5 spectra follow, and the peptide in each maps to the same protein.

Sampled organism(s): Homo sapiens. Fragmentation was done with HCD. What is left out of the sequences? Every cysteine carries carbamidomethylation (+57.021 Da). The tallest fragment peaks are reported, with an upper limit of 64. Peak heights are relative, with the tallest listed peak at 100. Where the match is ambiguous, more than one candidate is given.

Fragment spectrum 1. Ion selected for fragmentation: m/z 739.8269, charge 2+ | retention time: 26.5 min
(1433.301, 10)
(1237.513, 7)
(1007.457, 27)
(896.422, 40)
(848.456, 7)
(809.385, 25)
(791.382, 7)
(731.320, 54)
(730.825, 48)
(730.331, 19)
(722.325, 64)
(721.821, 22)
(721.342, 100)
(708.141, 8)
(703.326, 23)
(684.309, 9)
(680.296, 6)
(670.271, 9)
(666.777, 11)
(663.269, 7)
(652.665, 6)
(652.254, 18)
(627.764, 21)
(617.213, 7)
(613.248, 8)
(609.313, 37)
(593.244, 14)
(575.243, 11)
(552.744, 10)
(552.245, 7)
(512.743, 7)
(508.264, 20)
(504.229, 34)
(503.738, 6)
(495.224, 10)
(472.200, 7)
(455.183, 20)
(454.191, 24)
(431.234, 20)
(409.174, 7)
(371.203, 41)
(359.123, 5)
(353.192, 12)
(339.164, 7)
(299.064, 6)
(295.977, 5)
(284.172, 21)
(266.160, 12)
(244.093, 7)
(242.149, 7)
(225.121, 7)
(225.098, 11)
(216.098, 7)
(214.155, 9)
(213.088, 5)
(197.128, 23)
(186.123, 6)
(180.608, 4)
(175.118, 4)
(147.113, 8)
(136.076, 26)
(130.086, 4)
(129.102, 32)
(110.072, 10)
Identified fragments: 147.113 = y1 | 284.172 = y2 | 371.203 = y3 | 508.264 = y4 | 609.313 = y5 | 809.385 = y7 | 896.422 = y8 | 512.743 = y9^2 | 627.764 = y11^2 | 684.309 = y12^2 | 225.121 = b2 | 455.183 = b4 | 670.271 = b6 | 666.777 = b12^2 | 129.102 = y1-18 | 130.086 = y1-17 | 266.160 = y2-18 | 353.192 = y3-18 | 791.382 = y7-18 | 1007.457 = y9-17 | 503.738 = y9-18^2 | 504.229 = y9-17^2 | 1237.513 = y11-17 | 652.254 = b6-18 | 197.128 = a2 | 730.825 = p-18^2 | 731.320 = p-17^2 | 216.098 = internal QS | 225.098 = internal HS | 244.093 = internal DQ | 472.200 = internal LDDQ | 110.072 = imm H
Possible identities:
1. (-17.03)-QLDDQSAETHSHK (secure, 99%)

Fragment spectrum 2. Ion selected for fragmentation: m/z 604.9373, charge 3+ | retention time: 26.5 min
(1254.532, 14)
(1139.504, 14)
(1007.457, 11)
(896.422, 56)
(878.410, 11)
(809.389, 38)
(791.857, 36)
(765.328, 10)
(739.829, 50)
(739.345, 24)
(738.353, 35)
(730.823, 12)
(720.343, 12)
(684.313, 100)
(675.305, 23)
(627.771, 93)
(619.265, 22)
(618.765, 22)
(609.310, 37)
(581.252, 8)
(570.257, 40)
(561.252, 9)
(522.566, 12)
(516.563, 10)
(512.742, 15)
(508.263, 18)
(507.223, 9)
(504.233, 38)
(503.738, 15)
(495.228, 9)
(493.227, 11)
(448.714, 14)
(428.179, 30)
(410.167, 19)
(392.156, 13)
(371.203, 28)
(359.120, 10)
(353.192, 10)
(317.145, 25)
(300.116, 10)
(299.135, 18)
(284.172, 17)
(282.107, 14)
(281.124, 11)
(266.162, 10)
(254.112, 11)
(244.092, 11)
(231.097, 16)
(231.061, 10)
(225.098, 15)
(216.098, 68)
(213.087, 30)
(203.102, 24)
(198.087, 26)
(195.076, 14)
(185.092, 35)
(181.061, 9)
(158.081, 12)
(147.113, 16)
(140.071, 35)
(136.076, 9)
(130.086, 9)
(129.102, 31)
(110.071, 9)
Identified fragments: 147.113 = y1 | 284.172 = y2 | 371.203 = y3 | 508.263 = y4 | 609.310 = y5 | 738.353 = y6 | 809.389 = y7 | 896.422 = y8 | 448.714 = y8^2 | 512.742 = y9^2 | 1139.504 = y10 | 570.257 = y10^2 | 1254.532 = y11 | 627.771 = y11^2 | 684.313 = y12^2 | 791.857 = y14^2 | 231.097 = b2 | 129.102 = y1-18 | 130.086 = y1-17 | 266.162 = y2-18 | 353.192 = y3-18 | 720.343 = y6-18 | 878.410 = y8-18 | 1007.457 = y9-17 | 503.738 = y9-18^2 | 504.233 = y9-17^2 | 561.252 = y10-18^2 | 618.765 = y11-18^2 | 675.305 = y12-18^2 | 739.829 = y13-17^2 | 213.087 = b2-18 | 300.116 = b3-18 | 428.179 = b4-18 | 203.102 = a2 | 198.087 = internal SQ-18 | 216.098 = internal SQ | 225.098 = internal HS | 231.061 = internal DD | 244.092 = internal DQ | 299.135 = internal TSQ-18 | 317.145 = internal TSQ | 359.120 = internal DDQ | 110.071 = imm H | 619.265 = y11-18^2 isotope
Possible identities:
1. ETSQLDDQSAETHSHK (secure, 99%)

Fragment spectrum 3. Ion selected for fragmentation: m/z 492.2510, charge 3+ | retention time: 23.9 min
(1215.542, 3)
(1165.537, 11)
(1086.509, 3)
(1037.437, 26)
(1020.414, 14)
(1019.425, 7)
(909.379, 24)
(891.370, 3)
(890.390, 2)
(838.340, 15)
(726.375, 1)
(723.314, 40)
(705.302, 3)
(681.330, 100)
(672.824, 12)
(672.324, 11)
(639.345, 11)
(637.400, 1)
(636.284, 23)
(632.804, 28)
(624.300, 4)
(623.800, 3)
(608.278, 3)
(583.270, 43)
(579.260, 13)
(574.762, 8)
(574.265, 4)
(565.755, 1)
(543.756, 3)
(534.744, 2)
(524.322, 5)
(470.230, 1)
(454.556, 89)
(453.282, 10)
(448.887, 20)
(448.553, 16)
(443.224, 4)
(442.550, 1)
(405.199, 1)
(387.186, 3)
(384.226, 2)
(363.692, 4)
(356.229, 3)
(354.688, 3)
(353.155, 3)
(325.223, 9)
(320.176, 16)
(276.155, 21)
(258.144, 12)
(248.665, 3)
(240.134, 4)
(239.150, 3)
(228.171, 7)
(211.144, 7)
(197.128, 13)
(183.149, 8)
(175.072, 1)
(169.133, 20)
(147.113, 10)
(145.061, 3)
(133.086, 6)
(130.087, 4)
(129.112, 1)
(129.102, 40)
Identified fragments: 147.113 = y1 | 276.155 = y2 | 405.199 = y3 | 579.260 = y5 | 636.284 = y6 | 723.314 = y7 | 838.340 = y8 | 909.379 = y9 | 1037.437 = y10 | 1165.537 = y11 | 583.270 = y11^2 | 632.804 = y12^2 | 681.330 = y13^2 | 454.556 = y13^3 | 211.144 = b2 | 637.400 = b6 | 129.102 = y1-18 | 130.087 = y1-17 | 258.144 = y2-18 | 387.186 = y3-18 | 705.302 = y7-18 | 353.155 = y7-18^2 | 891.370 = y9-18 | 1019.425 = y10-18 | 1020.414 = y10-17 | 574.265 = y11-18^2 | 574.762 = y11-17^2 | 623.800 = y12-18^2 | 672.324 = y13-18^2 | 183.149 = a2 | 145.061 = internal SG | 169.133 = internal PV-28 | 175.072 = internal SS | 197.128 = internal PV | 228.171 = internal VK | 325.223 = internal PVK | 356.229 = internal VKQ | 443.224 = internal KQAD | 453.282 = internal PVKQ | 524.322 = internal PVKQA | 639.345 = internal PVKQAD | 624.300 = y12-18^2 isotope | 672.824 = y13-18^2 isotope
Possible identities:
1. IPVKQADSGSSEEK (secure, 99%)

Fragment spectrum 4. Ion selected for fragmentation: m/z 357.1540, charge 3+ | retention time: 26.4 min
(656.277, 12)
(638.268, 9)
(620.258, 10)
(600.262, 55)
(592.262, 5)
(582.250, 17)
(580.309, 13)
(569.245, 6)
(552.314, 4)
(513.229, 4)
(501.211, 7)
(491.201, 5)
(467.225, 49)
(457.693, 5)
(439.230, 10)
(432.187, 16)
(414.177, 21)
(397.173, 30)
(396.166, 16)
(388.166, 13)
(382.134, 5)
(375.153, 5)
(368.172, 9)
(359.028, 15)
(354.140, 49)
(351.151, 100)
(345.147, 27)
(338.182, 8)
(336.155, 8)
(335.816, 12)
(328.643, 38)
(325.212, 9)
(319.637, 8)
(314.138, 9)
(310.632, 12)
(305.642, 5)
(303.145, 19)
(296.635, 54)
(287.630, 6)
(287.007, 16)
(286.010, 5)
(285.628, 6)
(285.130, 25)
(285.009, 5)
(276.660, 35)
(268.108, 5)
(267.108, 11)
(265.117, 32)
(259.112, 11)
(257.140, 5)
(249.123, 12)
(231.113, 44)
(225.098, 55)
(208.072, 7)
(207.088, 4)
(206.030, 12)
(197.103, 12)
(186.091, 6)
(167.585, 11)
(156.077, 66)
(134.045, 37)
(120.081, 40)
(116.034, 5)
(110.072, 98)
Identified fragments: 156.077 = y1 | 303.145 = y2 | 432.187 = y3 | 569.245 = y4 | 285.130 = y4^2 | 656.277 = y5 | 328.643 = y5^2 | 397.173 = y6^2 | 265.117 = y6^3 | 314.138 = y7^3 | 414.177 = b3 | 501.211 = b4 | 638.268 = b5 | 319.637 = b5^2 | 457.693 = b7^2 | 388.166 = y6-18^2 | 396.166 = b3-18 | 620.258 = b5-18 | 310.632 = b5-18^2 | 375.153 = b6-18^2 | 249.123 = a2 | 351.151 = p-18^3 | 197.103 = internal HS-28 | 207.088 = internal HS-18 | 225.098 = internal HS | 267.108 = internal HE | 354.140 = internal SHE | 491.201 = internal HSHE | 110.072 = imm H | 120.081 = imm F
Possible identities:
1. EFHSHEFH (secure, 99%)

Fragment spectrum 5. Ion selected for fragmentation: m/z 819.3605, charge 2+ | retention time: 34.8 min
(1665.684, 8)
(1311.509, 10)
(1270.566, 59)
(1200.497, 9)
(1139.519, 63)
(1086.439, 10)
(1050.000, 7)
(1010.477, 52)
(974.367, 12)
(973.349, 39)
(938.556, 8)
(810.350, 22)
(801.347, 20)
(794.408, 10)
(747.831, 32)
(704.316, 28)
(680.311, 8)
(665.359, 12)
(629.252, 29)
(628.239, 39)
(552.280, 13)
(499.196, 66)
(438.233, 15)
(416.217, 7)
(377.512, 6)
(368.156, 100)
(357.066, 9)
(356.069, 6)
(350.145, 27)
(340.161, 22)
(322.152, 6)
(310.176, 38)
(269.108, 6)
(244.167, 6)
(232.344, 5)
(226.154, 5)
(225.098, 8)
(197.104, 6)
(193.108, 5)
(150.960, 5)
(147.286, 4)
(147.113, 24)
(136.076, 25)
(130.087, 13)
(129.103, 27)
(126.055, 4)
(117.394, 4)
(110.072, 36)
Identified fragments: 147.113 = y1 | 310.176 = y2 | 438.233 = y4 | 552.280 = y5 | 665.359 = y6 | 794.408 = y7 | 1010.477 = y9 | 1139.519 = y10 | 1270.566 = y11 | 704.316 = y12^2 | 747.831 = y13^2 | 368.156 = b3 | 499.196 = b4 | 628.239 = b5 | 973.349 = b8 | 1086.439 = b9 | 1200.497 = b10 | 629.252 = b11^2 | 129.103 = y1-18 | 130.087 = y1-17 | 350.145 = b3-18 | 1311.509 = b12-17 | 340.161 = a3 | 810.350 = p-18^2 | 197.104 = internal SH-28 | 225.098 = internal SH | 269.108 = internal HM | 110.072 = imm H | 136.076 = imm Y
Possible identities:
1. (+42.01)-TSHMESEELNGAYK (secure, 99%)

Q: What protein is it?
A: Osteopontin (SPP1, P10451).

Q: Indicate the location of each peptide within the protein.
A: IPVKQADSGSSEEK (17-30), TSHMESEELNGAYK (190-203), ETSQLDDQSAETHSHK (226-241), QLDDQSAETHSHK (229-241), EFHSHEFH (272-279).

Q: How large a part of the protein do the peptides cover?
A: Coverage 17% (52/314 residues).